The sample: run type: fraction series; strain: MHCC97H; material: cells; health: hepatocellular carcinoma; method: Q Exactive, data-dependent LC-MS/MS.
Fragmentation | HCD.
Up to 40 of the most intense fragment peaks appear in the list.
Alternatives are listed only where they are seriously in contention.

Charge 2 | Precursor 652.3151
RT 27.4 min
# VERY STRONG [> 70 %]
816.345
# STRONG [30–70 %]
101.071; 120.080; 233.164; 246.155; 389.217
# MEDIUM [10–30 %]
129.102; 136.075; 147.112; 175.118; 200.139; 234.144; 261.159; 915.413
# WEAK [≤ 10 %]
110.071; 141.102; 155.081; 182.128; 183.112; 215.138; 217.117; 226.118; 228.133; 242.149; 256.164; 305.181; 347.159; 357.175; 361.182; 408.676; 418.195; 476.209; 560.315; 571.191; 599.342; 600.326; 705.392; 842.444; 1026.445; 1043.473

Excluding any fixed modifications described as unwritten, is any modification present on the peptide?
No, there is none to report.

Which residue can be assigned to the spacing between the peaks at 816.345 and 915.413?
The difference is 99.068, which corresponds to valine (V), residue mass 99.068.

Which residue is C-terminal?
It is arginine (R).

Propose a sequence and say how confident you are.
- FIQVPQDDDAR	99%

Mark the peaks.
{"y7": 816.345, "a2": 233.164, "b3": 389.217, "y2": 246.155, "immonium Q": 101.071, "immonium F": 120.080, "b2": 261.159, "y8": 915.413, "internal-QV-CO": 200.139, "y1": 175.118, "y9": 1043.473, "y7 2+": 408.676, "y4": 476.209, "y9-NH3": 1026.445, "internal-QV": 228.133, "y3": 361.182, "internal-IQ": 242.149, "internal-PQ": 226.118}

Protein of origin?
Staphylococcal nuclease domain-containing protein 1 (SND1, Q7KZF4), residues 800 to 810.